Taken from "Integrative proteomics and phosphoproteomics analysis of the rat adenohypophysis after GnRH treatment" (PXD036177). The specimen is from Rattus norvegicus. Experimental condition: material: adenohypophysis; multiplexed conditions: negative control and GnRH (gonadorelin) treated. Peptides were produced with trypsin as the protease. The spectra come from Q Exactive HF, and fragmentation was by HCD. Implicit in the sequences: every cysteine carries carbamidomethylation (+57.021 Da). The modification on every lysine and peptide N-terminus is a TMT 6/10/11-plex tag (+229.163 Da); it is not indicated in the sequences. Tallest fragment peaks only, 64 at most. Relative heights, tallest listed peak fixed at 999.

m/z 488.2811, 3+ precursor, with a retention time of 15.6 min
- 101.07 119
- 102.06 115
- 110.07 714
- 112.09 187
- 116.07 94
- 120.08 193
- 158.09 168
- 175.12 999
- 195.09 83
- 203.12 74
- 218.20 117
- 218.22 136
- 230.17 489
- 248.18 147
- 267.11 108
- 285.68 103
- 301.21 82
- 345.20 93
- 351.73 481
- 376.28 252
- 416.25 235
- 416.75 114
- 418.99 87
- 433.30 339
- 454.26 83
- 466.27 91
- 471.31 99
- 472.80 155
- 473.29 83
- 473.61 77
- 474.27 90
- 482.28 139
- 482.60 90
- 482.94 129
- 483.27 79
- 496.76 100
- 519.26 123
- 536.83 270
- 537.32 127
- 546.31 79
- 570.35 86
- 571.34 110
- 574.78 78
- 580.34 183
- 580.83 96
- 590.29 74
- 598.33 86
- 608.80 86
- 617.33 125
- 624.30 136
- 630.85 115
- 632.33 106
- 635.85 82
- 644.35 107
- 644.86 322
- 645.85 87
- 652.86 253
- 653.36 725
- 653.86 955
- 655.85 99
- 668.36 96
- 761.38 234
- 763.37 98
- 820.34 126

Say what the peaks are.
101.07 Imm-Q | 102.06 Imm-E | 112.09 Imm-R-NH3 | 158.09 y(1)-NH3 | 175.12 y(1) | 230.17 tag ion | 351.73 b(2) 2+ | 416.25 b(3) 2+ | 472.80 b(4) 2+ | 482.28 p-H2O 3+ | 482.60 p-NH3 3+ | 519.26 y(4) | 536.83 b(5) 2+ | 571.34 b(6)-H2O 2+ | 580.34 b(6) 2+ | 632.33 y(5) | 635.85 b(7)-H2O 2+ | 644.86 b(7) 2+ | 761.38 y(6)

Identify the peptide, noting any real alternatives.
KDELQSER (prob. 0.99)

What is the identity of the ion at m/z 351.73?
What appears at m/z 351.73 is b(2) 2+, namely the first 2 residues (KD), charge 2+.

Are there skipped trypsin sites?
No cut occurred after K1, so the count is 1.

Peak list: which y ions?
y1, y4, y5 and y6.

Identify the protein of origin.
Structural maintenance of chromosomes protein 3 (Smc3, P97690), residues 462 to 469; it is shared, with other genes numbering 1.